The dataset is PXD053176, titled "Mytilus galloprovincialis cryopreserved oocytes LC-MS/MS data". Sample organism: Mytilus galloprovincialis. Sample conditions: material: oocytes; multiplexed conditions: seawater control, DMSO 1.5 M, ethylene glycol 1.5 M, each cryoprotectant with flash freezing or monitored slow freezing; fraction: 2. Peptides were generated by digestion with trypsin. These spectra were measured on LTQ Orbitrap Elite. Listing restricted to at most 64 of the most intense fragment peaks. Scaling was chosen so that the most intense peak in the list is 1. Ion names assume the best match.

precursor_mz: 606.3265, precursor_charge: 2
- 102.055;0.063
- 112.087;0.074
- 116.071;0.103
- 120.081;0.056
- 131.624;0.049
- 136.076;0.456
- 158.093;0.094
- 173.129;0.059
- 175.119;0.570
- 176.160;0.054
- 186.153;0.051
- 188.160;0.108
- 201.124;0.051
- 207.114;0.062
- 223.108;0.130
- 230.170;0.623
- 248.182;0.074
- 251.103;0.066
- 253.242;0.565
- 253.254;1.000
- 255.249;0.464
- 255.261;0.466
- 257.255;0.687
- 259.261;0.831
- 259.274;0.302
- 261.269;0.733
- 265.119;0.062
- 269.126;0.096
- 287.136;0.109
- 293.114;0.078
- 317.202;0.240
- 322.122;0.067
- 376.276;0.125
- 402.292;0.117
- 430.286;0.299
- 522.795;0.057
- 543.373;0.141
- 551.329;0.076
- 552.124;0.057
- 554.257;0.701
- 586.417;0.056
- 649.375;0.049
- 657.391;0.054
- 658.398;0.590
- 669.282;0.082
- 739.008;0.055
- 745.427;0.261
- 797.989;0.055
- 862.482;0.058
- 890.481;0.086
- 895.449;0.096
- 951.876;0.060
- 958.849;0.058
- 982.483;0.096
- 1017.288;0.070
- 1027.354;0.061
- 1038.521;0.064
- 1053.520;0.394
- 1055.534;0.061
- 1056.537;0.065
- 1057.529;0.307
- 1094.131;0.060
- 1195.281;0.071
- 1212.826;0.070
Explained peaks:
102.055,imm(E)
112.087,imm(R-NH3)
136.076,imm(Y)
158.093,y1-NH3
175.119,y1
230.170,tag ion
287.136,y2-NH3
317.202,b1
402.292,a2
430.286,b2
543.373,b3
554.257,y4
658.398,b4
669.282,y5
745.427,b5
890.481,b6-H2O
895.449,y7
Proposed peptides:
1. [TMT6plex]-SIIDSYER [confident, 99%]
Modified residues: a TMT 6/10/11-plex tag on the N-terminus; Chemical formula: C50[13C]4H87N12[15N]O18; Theoretical neutral mass: 1210.6397 Da; Cleavages seen: 6 of 7; Protein match: Deubiquitinating enzyme eIF3f (MGAL_10B045916, A0A8B6BFM6); Protein positions: 16-23; Observed mass: 1210.638 Da; Termini: one end was not made by the enzyme